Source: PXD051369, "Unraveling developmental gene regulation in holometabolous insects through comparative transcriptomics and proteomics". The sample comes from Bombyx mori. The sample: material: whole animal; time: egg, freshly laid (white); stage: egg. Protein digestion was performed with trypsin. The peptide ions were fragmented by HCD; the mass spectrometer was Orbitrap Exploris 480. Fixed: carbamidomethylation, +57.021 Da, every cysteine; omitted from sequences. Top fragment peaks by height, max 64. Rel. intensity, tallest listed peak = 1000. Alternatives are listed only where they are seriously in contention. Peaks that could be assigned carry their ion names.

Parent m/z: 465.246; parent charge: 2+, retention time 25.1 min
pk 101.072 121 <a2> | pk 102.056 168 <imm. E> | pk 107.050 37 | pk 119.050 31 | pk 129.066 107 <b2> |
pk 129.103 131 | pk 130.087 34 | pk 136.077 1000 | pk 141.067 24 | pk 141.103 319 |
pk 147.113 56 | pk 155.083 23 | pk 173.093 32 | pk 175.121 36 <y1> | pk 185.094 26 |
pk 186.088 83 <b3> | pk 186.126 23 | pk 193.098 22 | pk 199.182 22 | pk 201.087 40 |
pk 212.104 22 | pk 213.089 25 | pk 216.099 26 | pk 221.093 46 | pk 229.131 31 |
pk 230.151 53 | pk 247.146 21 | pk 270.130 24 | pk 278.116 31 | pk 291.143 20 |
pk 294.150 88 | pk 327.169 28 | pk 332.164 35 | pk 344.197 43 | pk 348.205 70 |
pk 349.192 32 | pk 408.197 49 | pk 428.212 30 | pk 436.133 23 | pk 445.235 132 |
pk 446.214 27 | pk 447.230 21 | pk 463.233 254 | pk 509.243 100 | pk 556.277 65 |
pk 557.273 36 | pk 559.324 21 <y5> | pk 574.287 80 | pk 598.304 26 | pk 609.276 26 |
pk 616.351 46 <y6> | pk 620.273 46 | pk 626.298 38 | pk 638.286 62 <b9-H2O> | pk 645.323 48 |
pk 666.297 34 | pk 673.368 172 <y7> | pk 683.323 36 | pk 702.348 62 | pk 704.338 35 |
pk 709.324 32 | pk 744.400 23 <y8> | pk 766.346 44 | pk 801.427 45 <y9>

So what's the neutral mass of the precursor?
928.477 Da, i.e. (m/z − 1.00728) × 2.

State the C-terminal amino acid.
R, that is, arginine.

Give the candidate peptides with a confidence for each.
#1 GAGAGGGEVVR, 0.99

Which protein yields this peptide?
Nuclear pore complex protein Nup154 (A0A8R2LXZ4), residues 1082 to 1092.

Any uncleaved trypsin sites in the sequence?
None present.